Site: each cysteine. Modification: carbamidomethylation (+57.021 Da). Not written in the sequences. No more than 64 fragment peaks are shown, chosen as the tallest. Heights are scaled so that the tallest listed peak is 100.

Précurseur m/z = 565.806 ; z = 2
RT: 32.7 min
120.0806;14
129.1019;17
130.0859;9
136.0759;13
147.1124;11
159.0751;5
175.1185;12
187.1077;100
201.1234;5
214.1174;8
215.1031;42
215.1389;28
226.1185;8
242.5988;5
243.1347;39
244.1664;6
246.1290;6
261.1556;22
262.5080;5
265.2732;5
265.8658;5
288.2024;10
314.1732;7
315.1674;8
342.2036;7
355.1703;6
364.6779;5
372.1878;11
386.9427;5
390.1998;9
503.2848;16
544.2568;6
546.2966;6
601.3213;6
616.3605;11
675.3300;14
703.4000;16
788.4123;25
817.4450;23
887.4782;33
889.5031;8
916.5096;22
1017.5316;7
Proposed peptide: DVVNSILENK, probability 99%
Formula: C48H83N13O18; Calculated monoisotopic mass: 1129.5979 Da; Share of listed intensity explained: 65%; Bonds covered: 8 of 9; Observed mass: 1129.597 Da; Order not shown by the fragments: D1-V2
Assignments: 129.1019 y(1)-H2O; 130.0859 y(1)-NH3; 147.1124 y(1); 187.1077 a(2); 201.1234 internal SI; 214.1174 internal VN; 215.1031 b(2); 215.1389 internal LE-CO; 243.1347 internal LE; 261.1556 y(2); 314.1732 b(3); 315.1674 internal NSI; 372.1878 y(3)-H2O; 390.1998 y(3); 503.2848 y(4); 616.3605 y(5); 703.4000 y(6); 817.4450 y(7); 916.5096 y(8)

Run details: The sample was digested using trypsin. Instrument = Q Exactive HF; fragmentation = HCD.